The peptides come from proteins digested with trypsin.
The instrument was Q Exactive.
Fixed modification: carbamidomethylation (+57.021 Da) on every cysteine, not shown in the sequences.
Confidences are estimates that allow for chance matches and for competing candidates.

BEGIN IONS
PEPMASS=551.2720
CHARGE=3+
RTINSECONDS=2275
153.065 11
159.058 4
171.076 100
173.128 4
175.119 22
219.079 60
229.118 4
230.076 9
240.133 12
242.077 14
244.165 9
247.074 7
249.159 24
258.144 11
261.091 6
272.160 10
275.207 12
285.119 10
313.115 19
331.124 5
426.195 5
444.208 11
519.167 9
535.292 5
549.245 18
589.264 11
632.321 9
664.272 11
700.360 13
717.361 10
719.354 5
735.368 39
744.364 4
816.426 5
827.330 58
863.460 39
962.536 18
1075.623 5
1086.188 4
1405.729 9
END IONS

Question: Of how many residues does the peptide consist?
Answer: 15 amino acid residues.

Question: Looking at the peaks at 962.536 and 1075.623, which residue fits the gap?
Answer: The observed gap, 113.087, agrees with the residue mass of leucine or isoleucine (L/I), 113.084.

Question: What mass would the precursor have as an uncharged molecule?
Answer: Using (m/z − 1.00728) × 3, the mass is 1650.794 Da.

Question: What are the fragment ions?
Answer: y2 275.207, y4 535.292, y6 735.368, y7 863.460, y8 962.536, y9 1075.623, y13 1405.729, b2 247.074, y6-H2O 717.361, a2 219.079, SAL internal 272.160, GDSA internal 331.124

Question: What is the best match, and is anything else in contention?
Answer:
  DMGDSALVKAEMEKK 99%